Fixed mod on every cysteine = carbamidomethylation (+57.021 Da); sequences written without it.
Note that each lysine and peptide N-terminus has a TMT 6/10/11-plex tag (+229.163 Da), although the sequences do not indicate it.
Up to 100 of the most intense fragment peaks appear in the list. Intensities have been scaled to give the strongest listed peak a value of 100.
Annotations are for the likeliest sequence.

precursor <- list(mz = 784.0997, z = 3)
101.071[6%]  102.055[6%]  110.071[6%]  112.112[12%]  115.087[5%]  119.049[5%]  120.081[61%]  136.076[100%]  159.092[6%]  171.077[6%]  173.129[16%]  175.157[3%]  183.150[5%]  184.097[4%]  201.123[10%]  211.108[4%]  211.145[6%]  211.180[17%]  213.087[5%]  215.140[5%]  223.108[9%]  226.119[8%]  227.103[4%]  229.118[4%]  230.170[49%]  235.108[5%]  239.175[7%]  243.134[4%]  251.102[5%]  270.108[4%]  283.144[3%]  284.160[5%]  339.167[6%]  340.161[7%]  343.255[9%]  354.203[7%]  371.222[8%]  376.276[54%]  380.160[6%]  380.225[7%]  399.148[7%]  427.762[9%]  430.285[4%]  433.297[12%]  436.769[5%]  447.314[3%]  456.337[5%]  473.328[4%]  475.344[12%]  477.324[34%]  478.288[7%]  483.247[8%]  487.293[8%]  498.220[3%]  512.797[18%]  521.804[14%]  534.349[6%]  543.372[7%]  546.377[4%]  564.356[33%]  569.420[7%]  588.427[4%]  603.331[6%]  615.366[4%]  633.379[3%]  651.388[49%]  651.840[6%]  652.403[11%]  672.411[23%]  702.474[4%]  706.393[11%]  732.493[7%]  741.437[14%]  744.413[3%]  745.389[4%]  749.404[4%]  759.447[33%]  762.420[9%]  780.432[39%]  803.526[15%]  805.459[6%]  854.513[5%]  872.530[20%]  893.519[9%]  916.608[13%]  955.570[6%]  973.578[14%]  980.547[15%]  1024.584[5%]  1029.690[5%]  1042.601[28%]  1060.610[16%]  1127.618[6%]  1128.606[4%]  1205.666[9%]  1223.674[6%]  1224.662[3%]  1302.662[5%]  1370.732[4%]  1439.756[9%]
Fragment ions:
136.076 → Imm-Y
120.081 → Imm-F
376.276 → y1
230.170 → intact tag
651.388 → y4
780.432 → y5
477.324 → y2
759.447 → b5
564.356 → y3
1042.601 → b8-H2O
672.411 → b4
872.530 → b6
1060.610 → b8
173.129 → SL-CO internal
980.547 → y7
741.437 → b5-H2O
973.578 → b7
201.123 → SL internal
1205.666 → b9-H2O
762.420 → y5-H2O
893.519 → y6
343.255 → b1
223.108 → SY-CO internal
1439.756 → b11-H2O
543.372 → b3
1223.674 → b9
955.570 → b7-H2O
1127.618 → y8
102.055 → Imm-E
235.108 → FS internal
215.140 → LT internal
854.513 → b6-H2O
251.102 → SY internal
430.285 → b2
243.134 → LE internal
1370.732 → b10
633.379 → y4-H2O
Peptide: LSLESLTSYFSIESSTK, secure, 99%
PTMs: only the fixed ones
Theoretical neutral mass: 2349.2721 Da
Matched intensity: 63%
Cleavages seen: 16 of 16
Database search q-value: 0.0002
From protein: Apolipoprotein B (APOB, A0A8I3S4D1)
Species: Canis lupus
Precursor neutral mass: 2349.277 Da
Stretches of unproven order: none

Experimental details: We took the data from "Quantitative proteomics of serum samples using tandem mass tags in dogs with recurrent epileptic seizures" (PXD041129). The sample was obtained from Canis lupus. Sample conditions: material: serum. Protease used: trypsin. Note that the instrument was Q Exactive.